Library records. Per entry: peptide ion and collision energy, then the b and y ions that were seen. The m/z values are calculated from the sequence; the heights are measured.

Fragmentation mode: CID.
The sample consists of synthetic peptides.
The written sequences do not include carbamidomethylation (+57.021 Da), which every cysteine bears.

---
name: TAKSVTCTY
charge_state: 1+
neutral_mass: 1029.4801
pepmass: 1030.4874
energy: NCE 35
mz: [588.335,487.287,849.413,748.366,858.403,730.308,443.159,544.207,388.219,643.276,301.187]
int: [999,949,909,859,699,639,290,280,190,100,20]
ann: ["b6","b5","b8","b7","y7","y6","y3","y4","b4","y5","b3"]

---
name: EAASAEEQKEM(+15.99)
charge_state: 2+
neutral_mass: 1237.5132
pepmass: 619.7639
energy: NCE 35
mz: [809.335,880.372,680.292,423.191,967.404,537.241,551.249,559.236,519.724,944.432,484.205,555.243,816.337,1073.475,430.193,405.171,201.087,295.096,440.689,688.278,359.156,272.124,472.720]
int: [999,506,444,395,382,370,296,296,271,259,234,185,185,173,136,123,99,62,62,49,37,25,25]
ann: ["y6","y7","y5","y3","y8","b10²⁺","y4","b6","y9²⁺","b9","y8²⁺","y10²⁺","b8","b10","b5","y6²⁺","b2","y2","y7²⁺","b7","b4","b3","b9²⁺"]

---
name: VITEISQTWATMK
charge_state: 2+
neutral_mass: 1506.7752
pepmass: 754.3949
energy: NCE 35
mz: [952.456,737.365,648.319,1295.630,1065.540,1058.552,450.238,636.317,1129.589,379.201,556.334,865.424,443.250,1194.582,872.472,1230.636,1361.677,278.153,643.366,704.861,771.425,314.207,533.273,597.795,369.186]
int: [999,514,470,367,338,323,309,309,309,279,250,250,235,220,191,132,118,88,73,73,73,44,44,44,29]
ann: ["y8","y6","y11²⁺","y11","y9","b9","y4","y5","b10","y3","b5","y7","b4","y10","b8","b11","b12","y2","b6","y12²⁺","b7","b3","y9²⁺","y10²⁺","y6²⁺"]

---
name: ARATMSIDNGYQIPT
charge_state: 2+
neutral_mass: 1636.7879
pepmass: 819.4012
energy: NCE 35
mz: [1421.684,711.346,759.872,654.804,1308.600,731.387,792.389,1180.542,330.202,846.414,531.271,907.416,960.457,783.883,1107.532,618.303,678.346,1017.478,458.261,590.774,621.324]
int: [999,619,280,220,120,90,90,60,50,50,40,40,40,30,30,20,20,20,10,10,10]
ann: ["b13","b13²⁺","b14²⁺","b12²⁺","b12","b7","y7","b11","y3","b8","b5","y8","b9","y14²⁺","y10","b6","y6","b10","y4","b11²⁺","y5"]

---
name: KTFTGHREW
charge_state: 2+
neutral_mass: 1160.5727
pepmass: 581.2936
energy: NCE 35
mz: [517.246,932.437,684.321,479.249,785.369,1033.485,466.722,478.266,490.241,627.300,393.188,414.727,828.448,535.287,672.346,377.218,205.097,230.150,314.154,342.664,957.490,334.140,239.637,336.677,268.147]
int: [999,569,509,500,470,450,230,220,170,140,100,90,90,80,70,60,50,40,40,40,40,30,20,20,10]
ann: ["y8²⁺","y7","y5","b8²⁺","y6","y8","y7²⁺","b4","y3","y4","y6²⁺","b7²⁺","b7","b5","b6","b3","y1","b2","y4²⁺","y5²⁺","b8","y2","b4²⁺","b6²⁺","b5²⁺"]